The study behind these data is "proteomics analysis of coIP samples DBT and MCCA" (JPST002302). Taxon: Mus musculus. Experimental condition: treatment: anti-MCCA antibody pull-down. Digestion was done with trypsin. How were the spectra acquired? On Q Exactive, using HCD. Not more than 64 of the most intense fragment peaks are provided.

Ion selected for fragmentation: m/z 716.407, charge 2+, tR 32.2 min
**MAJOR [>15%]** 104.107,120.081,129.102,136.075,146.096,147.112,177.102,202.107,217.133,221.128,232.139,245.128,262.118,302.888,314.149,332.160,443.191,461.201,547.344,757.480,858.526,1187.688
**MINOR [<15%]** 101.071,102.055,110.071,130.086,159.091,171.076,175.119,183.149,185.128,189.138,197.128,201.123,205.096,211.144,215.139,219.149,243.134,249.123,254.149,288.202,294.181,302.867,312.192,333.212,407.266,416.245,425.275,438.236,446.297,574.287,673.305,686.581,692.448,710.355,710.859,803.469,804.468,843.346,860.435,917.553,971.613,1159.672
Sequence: [Delta:H(2)C(2)]-FASEITPITISVK
Assignment confidence: 85%
Other contenders: another sequence or form (15%)
PTMs: an acetaldehyde adduct on the N-terminus | Calculated mass: 1430.8021 Da | Matched intensity: 61% | From protein: Acetyl-CoA acetyltransferase, mitochondrial (Acat1, Q8QZT1) | Organism: Mus musculus | Order taken from the database: F1-A2, P7-I8, S11-V12
Peak annotations: 102.055 (immonium E), 120.081 (immonium F), 129.102 (y1-H2O), 130.086 (y1-NH3), 146.096 (a1), 147.112 (y1), 183.149 (internal-PI-CO), 197.128 (internal-IT-H2O), 201.123 (internal-IS), 211.144 (internal-PI), 215.139 (internal-IT), 217.133 (a2), 243.134 (internal-EI), 245.128 (b2), 294.181 (internal-ITP-H2O), 312.192 (internal-ITP), 314.149 (b3-H2O), 332.160 (b3), 333.212 (y3), 425.275 (internal-ITPI), 443.191 (b4-H2O), 446.297 (y4), 461.201 (b4), 547.344 (y5), 574.287 (b5), 757.480 (y7), 858.526 (y8), 971.613 (y9), 1187.688 (y11)